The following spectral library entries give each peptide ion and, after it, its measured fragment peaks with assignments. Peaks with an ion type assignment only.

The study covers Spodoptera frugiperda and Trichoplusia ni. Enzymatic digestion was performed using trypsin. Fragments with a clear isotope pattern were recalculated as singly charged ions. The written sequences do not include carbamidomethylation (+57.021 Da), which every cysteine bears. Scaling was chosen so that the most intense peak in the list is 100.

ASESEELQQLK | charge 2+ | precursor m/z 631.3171
129.1024 98 y1-H2O
130.0864 41 y1-NH3
147.1128 100 y1
159.0765 24 b2
260.1970 59 y2
887.4804 26 y7
974.5158 37 y8
How sure: 99%

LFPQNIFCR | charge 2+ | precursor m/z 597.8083
120.0810 78 F immonium
175.1191 29 y1
198.1235 11 int(PQ-CO)
226.1185 30 int(PQ)
233.1648 45 a2
261.1596 10 b2
335.1477 7 y2
340.1610 15 int(PQN)
482.2177 22 y3
595.3032 12 y4
709.3445 63 y5
820.3779 17 y6-NH3
837.4009 36 y6
917.4306 21 y7-NH3
934.4553 100 y7
How sure: 99%

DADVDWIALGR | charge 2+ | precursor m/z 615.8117
159.0763 56 a2
175.1191 100 y1
187.0713 61 b2
302.0962 62 b3
416.2621 51 y4
529.3481 34 y5
715.4228 56 y6
830.4518 56 y7
How sure: 99%

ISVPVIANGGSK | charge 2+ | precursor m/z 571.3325
129.1024 34 y1-H2O
147.1128 30 y1
173.1285 30 a2
183.1129 26 b2-H2O
201.1233 33 b2
282.1810 17 b3-H2O
310.2122 22 int(PVI)
462.2295 18 y5
533.2682 40 y6
646.3517 73 y7
745.4192 26 y8
842.4731 100 y9
How sure: 99%

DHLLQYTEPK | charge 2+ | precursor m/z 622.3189
110.0716 13 H immonium
129.1024 16 y1-H2O
130.0864 8 y1-NH3
136.0758 100 Y immonium
147.1129 14 y1
225.0984 6 a2
226.1548 5 y2-H2O
235.0829 4 b2-H2O
242.1501 6 int(LQ)
244.1657 19 y2
253.0932 36 b2
265.1190 5 int(YT)
355.1973 4 y3-H2O
366.1775 15 b3
878.4603 4 y7
How sure: 99%